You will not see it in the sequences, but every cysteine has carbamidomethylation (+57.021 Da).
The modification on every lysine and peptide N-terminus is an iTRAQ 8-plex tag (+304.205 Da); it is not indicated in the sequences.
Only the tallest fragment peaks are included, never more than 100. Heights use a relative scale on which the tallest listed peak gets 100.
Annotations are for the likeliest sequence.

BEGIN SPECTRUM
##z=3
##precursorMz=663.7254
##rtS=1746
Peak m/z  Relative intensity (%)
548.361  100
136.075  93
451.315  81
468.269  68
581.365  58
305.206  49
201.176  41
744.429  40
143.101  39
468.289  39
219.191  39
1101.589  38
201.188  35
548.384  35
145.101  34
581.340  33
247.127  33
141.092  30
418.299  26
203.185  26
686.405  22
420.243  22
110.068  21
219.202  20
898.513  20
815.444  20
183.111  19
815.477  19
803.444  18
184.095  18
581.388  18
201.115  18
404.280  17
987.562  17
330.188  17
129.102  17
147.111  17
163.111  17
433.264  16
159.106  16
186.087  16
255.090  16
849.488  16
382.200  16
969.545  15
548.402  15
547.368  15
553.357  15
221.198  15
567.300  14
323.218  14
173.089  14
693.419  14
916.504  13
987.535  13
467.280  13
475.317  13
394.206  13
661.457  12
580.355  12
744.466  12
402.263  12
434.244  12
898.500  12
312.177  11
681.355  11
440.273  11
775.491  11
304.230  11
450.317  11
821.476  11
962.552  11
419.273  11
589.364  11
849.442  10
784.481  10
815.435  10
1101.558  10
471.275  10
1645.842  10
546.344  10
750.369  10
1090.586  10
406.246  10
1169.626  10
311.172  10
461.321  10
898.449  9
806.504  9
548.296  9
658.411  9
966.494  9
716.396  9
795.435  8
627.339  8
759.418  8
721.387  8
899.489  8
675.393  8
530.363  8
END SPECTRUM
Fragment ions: [(136.075, "Imm-Y"), (440.273, "a1"), (451.315, "y1"), (468.269, "b1"), (548.361, "y2"), (553.357, "a2"), (581.365, "b2"), (661.457, "y3"), (744.429, "b3"), (775.491, "y4"), (815.444, "b4"), (898.500, "b5-H2O"), (916.504, "b5"), (969.545, "b6-H2O"), (987.535, "b6"), (1101.589, "b7")]
Plausible peptides:
1) YIYATANINLPK, 0.99
PTMs: only the fixed ones
Molecular formula: C79[13C]14H149N21[15N]2O24
Theoretical neutral mass: 1988.1556 Da
Precursor mass error: -0.6 ppm
Share of listed intensity explained: 30%
Bonds covered: 11 of 11

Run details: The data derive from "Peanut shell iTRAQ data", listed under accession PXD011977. The sample originates from Arachis hypogaea. The sample: run type: fraction series; material: shell; extract: high-pH reversed-phase peptide fraction; itraq channels: mixed treatment conditions. Enzymatic digestion was performed using trypsin. Spectrometer: TripleTOF 5600.